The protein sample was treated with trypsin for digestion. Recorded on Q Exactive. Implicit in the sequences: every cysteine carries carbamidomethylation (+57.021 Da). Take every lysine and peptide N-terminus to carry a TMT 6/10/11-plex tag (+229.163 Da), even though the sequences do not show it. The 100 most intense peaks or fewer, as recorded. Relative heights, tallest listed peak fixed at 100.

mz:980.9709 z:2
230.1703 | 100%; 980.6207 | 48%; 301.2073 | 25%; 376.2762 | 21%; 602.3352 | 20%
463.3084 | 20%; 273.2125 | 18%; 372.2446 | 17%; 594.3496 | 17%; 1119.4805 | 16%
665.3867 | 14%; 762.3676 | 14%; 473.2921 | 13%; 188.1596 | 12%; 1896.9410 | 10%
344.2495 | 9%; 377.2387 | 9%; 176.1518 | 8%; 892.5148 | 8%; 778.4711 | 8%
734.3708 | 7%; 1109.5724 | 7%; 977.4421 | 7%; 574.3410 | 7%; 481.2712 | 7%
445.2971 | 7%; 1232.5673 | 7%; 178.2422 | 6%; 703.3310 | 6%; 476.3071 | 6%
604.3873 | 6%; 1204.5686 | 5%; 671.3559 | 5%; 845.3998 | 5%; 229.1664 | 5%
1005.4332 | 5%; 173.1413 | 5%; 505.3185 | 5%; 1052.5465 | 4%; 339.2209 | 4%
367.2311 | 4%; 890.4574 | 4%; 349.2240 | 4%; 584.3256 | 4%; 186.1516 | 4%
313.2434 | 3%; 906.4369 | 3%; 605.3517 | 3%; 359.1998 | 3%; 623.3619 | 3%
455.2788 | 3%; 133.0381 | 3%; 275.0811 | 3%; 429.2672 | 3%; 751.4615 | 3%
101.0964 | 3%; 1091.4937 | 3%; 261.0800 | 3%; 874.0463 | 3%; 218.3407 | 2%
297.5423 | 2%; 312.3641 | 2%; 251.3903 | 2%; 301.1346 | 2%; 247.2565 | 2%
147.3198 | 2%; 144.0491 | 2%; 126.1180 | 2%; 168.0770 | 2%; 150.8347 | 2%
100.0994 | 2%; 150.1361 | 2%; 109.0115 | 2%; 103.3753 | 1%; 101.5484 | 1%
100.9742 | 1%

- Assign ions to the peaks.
  376.2762,y_1
463.3084,y_2
594.3496,y_3
665.3867,y_4
778.4711,y_5
892.5148,y_6
1052.5465,y_7
301.2073,b_1
372.2446,b_2
473.2921,b_3
602.3352,b_4
762.3676,b_5
455.2788,b_3-H2O
584.3256,b_4-H2O
845.3998,b_6-CH4SO
1005.4332,b_7-CH4SO
1119.4805,b_8-CH4SO
1232.5673,b_9-CH4SO
273.2125,a_1
344.2495,a_2
445.2971,a_3
574.3410,a_4
734.3708,a_5
230.1703,tag ion
126.1180,reporter ion

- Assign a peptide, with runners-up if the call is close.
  {"AATECM[Oxidation]CNLAMSK": "99%"}

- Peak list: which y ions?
  y1, y2, y3, y4, y5, y6 and y7.